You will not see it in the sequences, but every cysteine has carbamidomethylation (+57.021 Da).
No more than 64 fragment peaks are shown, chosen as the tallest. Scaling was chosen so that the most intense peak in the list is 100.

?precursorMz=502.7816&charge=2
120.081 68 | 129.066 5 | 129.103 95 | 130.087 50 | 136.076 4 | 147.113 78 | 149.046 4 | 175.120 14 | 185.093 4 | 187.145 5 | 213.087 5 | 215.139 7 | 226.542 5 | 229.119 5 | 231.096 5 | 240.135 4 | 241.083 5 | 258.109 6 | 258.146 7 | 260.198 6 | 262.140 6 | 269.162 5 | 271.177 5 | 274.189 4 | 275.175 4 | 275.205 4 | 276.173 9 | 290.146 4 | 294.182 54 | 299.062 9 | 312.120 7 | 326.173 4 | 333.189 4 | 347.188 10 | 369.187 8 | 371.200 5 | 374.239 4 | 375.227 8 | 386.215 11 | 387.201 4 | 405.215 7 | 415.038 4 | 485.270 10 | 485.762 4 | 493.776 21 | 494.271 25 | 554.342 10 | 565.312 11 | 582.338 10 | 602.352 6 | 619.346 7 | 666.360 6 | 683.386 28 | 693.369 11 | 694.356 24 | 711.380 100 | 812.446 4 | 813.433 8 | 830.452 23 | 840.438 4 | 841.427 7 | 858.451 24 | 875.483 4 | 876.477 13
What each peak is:
- y1, 147.113
- y2, 294.182
- y5, 619.346
- b3, 386.215
- b5, 582.338
- b6, 711.380
- b7, 858.451
- y1-H2O, 129.103
- y1-NH3, 130.087
- y2-H2O, 276.173
- y3-H2O, 405.215
- b2-NH3, 213.087
- b3-NH3, 369.187
- b5-NH3, 565.312
- b6-H2O, 693.369
- b6-NH3, 694.356
- b6-H2O++, 347.188
- b7-H2O, 840.438
- b7-NH3, 841.427
- a5, 554.342
- a6, 683.386
- a7, 830.452
- prec-H2O++, 493.776
- prec-NH3++, 494.271
- int VE, 229.119
- int PVE, 326.173
- immonium F, 120.081
Sequence: QTRPVEFK (confidence 99%)
Monoisotopic mass: 1003.5451 Da
Error: +3.5 ppm
Bond coverage: 4 of 7
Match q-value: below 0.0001
Protein: ATP synthase subunit alpha (atpA, H9UB87)
Protein positions: 126-133
Species: Fervidobacterium pennivorans
Precursor neutral mass: 1003.549 Da
Specificity: one end was not made by the enzyme

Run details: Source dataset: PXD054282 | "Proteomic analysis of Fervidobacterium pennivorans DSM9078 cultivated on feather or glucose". This one is from Fervidobacterium pennivorans DSM 9078. Sample details: strain: DSM 9078; genome: CP003260. Enzyme: trypsin. Measurements were performed with Orbitrap Exploris 480 as the instrument.